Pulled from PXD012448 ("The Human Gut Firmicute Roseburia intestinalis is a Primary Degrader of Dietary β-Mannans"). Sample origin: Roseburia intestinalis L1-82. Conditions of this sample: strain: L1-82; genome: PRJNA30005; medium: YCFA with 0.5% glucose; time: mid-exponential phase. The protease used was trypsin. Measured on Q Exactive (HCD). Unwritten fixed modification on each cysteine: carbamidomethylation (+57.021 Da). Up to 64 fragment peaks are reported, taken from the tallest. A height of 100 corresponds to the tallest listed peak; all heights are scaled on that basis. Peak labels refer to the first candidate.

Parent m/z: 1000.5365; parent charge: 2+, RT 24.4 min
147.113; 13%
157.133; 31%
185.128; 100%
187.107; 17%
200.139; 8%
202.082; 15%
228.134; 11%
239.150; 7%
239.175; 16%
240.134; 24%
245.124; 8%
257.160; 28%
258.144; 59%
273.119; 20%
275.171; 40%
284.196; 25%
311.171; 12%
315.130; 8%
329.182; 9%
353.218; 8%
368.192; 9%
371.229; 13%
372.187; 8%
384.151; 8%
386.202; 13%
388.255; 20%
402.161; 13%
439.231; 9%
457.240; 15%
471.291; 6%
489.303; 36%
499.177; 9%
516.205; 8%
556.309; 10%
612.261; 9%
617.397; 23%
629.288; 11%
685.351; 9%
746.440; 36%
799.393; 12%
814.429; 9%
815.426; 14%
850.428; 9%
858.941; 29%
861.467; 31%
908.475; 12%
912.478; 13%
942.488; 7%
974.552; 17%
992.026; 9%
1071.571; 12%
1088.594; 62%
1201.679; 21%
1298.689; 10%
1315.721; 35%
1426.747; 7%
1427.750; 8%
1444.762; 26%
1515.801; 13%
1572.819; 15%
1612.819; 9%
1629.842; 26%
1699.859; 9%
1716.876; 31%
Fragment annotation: 147.113 -> y_1; 275.171 -> y_2; 388.255 -> y_3; 489.303 -> y_4; 617.397 -> y_5; 746.440 -> y_6; 861.467 -> y_7; 974.552 -> y_8; 1088.594 -> y_9; 1201.679 -> y_10; 1315.721 -> y_11; 1444.762 -> y_12; 1515.801 -> y_13; 1572.819 -> y_14; 1629.842 -> y_15; 815.426 -> y_15^2; 1716.876 -> y_16; 858.941 -> y_16^2; 908.475 -> y_17^2; 185.128 -> b_2; 284.196 -> b_3; 371.229 -> b_4; 556.309 -> b_7; 685.351 -> b_8; 799.393 -> b_9; 912.478 -> b_10; 1612.819 -> b_16; 257.160 -> y_2-H2O; 258.144 -> y_2-NH3; 471.291 -> y_4-H2O; 1071.571 -> y_9-NH3; 1298.689 -> y_11-NH3; 1426.747 -> y_12-H2O; 1699.859 -> y_16-NH3; 850.428 -> y_16-NH3^2; 353.218 -> b_4-H2O; 157.133 -> a_2; 992.026 -> parent-NH3^2; 187.107 -> int(VS); 200.139 -> int(NI-CO); 202.082 -> int(SGG); 228.134 -> int(NI); 273.119 -> int(SGGA); 315.130 -> int(AEN); 1427.750 -> y_12-H2O isotope
Best candidate: LAVSGGAENINLDEKTIQK
Match confidence: high, 99%
Alternatives: none close
Modifications: none | Formula: C85H146N24O31 | Theoretical neutral mass: 1999.0586 Da | Mass error: -0.1 ppm | Matched intensity: 83% | Bond coverage: 17 of 18 | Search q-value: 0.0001 | Measured neutral mass: 1999.058 Da | Order not fixed by the main ion series: L1-A2